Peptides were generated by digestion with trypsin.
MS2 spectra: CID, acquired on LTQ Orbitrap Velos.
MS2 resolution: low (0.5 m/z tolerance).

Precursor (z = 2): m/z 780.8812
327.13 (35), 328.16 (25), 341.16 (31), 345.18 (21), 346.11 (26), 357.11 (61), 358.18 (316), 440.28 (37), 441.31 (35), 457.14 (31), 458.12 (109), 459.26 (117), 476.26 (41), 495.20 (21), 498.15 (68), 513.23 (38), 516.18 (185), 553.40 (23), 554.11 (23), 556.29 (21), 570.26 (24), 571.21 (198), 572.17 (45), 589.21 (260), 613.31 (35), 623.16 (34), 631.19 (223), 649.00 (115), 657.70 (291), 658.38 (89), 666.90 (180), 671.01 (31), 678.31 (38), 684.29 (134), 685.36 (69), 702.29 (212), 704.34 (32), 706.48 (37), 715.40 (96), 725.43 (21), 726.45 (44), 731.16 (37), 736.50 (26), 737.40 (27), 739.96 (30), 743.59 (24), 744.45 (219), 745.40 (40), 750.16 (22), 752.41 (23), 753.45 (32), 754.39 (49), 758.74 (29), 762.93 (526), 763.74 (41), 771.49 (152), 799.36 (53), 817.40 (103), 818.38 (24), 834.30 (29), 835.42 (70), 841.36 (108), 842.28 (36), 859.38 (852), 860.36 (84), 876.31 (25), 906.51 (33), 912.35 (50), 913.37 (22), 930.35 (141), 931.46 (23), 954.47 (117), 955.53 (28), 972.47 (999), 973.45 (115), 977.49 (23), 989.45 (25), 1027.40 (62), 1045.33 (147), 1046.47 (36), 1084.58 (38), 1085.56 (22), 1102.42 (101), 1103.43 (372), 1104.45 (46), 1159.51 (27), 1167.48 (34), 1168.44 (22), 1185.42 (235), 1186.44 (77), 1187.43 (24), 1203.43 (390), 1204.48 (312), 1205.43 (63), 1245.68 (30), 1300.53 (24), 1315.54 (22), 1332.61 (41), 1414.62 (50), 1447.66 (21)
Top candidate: IDQTMIDLDGTPNK
Match confidence: 99%
Error: -1.5 ppm | Bond coverage: 13 of 13 | Precursor neutral mass: 1559.748 Da | Order not fixed by the main ion series: none
Marked peaks: 341.16 [y3-NH3], 357.11 [b3], 358.18 [y3], 458.12 [b4], 459.26 [y4], 498.15 [y5-H2O], 516.18 [y5], 571.21 [b5-H2O], 589.21 [b5], 631.19 [y6], 657.70 [y12-H2O²⁺], 666.90 [y12²⁺], 684.29 [b6-H2O], 702.29 [b6], 715.40 [y13-H2O²⁺], 744.45 [y7], 745.40 [y7 13C], 799.36 [b7-H2O], 817.40 [b7], 818.38 [b7 13C], 841.36 [y8-H2O], 859.38 [y8], 860.36 [y8 13C], 912.35 [b8-H2O], 930.35 [b8], 931.46 [b8 13C], 954.47 [y9-H2O], 955.53 [y9-H2O 13C], 972.47 [y9], 973.45 [y9 13C], 1027.40 [b9-H2O], 1045.33 [b9], 1046.47 [b9 13C], 1102.42 [b10], 1103.43 [y10], 1104.45 [y10 13C], 1185.42 [b11-H2O], 1203.43 [b11], 1204.48 [y11], 1205.43 [y11 13C], 1300.53 [b12], 1315.54 [y12-NH3], 1332.61 [y12], 1414.62 [b13], 1447.66 [y13]